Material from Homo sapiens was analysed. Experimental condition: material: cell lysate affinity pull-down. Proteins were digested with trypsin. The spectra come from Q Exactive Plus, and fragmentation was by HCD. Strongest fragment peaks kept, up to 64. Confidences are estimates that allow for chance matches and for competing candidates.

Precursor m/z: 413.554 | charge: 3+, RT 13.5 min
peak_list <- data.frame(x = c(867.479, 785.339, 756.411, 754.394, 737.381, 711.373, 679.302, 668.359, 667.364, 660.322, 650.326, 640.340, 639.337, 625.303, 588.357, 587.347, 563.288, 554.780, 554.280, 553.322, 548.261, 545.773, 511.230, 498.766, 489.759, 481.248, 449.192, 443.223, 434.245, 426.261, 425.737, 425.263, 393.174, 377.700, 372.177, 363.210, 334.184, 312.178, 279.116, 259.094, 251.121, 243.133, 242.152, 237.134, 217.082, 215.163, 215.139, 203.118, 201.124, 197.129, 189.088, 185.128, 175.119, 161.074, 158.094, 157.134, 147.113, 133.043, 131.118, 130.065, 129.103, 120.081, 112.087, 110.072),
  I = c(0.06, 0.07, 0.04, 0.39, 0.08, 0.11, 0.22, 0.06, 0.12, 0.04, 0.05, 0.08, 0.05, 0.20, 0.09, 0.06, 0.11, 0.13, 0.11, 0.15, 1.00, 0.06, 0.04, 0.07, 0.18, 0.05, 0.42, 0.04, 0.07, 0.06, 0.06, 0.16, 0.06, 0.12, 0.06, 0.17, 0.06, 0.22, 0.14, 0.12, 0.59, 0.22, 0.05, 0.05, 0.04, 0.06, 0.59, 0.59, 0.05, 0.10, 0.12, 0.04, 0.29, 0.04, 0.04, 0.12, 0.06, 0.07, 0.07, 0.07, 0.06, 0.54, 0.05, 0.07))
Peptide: LEELSNQLHR - high
Monoisotopic mass: 1237.6415 Da; Intensity explained: 35%; Backbone bonds with an ion: 9 of 9; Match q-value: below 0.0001; Protein match: Unconventional myosin-Vc (MYO5C, Q9NQX4); Position in protein: 1243-1252; Precursor neutral mass: 1237.640 Da; Order not fixed by the main ion series: none
Fragment annotation: imm H 110.072, imm R-NH3 112.087, y1-NH3 158.094, y1 175.119, a2 215.139, b2 243.133, y2 312.178, y5^2 334.184, b3 372.177, y6^2 377.700, y3 425.263, y7^2 434.245, LSNQ internal 443.223, y8-H2O^2 489.759, y8^2 498.766, y4 553.322, b5-H2O 554.280, y9-NH3^2 554.780, y9^2 563.288, y5 667.364, y6 754.394, y7 867.479